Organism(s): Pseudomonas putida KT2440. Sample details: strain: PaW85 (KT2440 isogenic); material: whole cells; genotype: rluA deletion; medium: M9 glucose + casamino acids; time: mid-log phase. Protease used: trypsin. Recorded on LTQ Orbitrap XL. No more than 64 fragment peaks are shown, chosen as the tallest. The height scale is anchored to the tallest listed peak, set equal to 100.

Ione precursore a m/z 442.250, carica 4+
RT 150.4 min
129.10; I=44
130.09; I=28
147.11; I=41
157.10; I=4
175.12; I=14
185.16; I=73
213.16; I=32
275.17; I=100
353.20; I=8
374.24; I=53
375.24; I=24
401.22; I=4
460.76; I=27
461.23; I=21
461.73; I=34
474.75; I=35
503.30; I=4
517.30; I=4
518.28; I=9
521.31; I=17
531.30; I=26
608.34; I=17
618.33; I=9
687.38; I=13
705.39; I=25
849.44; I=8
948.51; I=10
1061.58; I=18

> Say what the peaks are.
y1: 147.11
y3: 275.17
y4: 374.24
y5: 521.31
y6: 608.34
y7: 705.39
y7^2: 353.20
b2: 213.16
b7^2: 401.22
b8: 948.51
b8^2: 474.75
b9: 1061.58
b9^2: 531.30
y1-H2O: 129.10
y1-NH3: 130.09
y7-H2O: 687.38
y10-NH3^2: 518.28
a2: 185.16
int(VG): 157.10

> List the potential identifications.
VINIHHSFLPSFVGAK - 99%